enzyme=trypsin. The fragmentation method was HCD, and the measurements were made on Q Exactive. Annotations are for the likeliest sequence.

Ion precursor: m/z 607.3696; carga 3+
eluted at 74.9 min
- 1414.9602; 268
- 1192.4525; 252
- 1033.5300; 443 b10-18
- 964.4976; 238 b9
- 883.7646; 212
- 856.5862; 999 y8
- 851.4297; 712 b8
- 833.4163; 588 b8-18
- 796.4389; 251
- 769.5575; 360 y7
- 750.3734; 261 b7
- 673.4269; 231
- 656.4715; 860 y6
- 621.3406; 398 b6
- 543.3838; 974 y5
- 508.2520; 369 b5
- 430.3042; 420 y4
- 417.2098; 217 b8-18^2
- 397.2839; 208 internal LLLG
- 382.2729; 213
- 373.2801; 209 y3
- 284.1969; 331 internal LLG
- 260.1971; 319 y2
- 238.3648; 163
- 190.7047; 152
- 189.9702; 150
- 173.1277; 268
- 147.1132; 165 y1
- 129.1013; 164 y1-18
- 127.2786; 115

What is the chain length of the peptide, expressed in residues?
17 amino acid residues.

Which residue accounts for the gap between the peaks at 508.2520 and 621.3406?
Subtraction gives 113.0886, which matches the residue mass of leucine or isoleucine (L/I) (113.0841).

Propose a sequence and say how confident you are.
#1 LGAEHIETLSLLLGLLK (prob. 0.99)

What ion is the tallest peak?
The ion observed at m/z 856.5862 is y8. It represents the last 8 residues (SLLLGLLK), charge 1+.